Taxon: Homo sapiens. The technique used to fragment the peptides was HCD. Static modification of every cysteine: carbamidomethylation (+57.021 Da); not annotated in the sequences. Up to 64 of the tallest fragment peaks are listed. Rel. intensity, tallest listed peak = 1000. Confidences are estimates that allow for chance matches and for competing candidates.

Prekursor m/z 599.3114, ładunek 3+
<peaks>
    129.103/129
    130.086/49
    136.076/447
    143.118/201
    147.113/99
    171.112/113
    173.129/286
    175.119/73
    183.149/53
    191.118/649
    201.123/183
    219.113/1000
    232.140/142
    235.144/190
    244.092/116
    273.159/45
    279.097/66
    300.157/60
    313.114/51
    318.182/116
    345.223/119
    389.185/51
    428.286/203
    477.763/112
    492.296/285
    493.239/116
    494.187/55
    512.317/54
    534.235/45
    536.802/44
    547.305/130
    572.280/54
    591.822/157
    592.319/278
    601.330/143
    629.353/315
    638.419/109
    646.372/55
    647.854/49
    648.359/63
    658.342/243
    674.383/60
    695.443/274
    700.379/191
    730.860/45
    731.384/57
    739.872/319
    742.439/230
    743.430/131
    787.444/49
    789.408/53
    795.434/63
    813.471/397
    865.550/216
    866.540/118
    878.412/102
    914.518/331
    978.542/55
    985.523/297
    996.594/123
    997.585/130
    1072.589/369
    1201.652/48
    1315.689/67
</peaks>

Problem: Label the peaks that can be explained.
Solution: 136.076 = immonium Y; 143.118 = internal AV-CO; 171.112 = internal AV; 175.119 = y1+; 191.118 = a2+; 219.113 = b2+; 232.140 = y2+; 244.092 = internal DQ; 279.097 = internal YD; 318.182 = b3+; 345.223 = y3+; 492.296 = y4+; 494.187 = internal YDQS; 536.802 = y10++; 591.822 = y11-H2O++; 592.319 = y11-NH3++; 629.353 = y5+; 658.342 = y12++; 730.860 = y13-H2O++; 739.872 = y13++; 742.439 = y6+; 789.408 = y14++; 813.471 = y7+; 914.518 = y8+; 1072.589 = y10+; 1315.689 = y12+

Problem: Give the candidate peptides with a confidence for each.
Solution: FAVYDQSATALHFLGR [0.99]

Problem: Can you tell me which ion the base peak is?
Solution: m/z 219.113 is due to b2+, that is, the first 2 residues (FA), charge 1+.

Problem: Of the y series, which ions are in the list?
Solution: y1, y2, y3, y4, y5, y6, y7, y8, y10, y12, y13 and y14.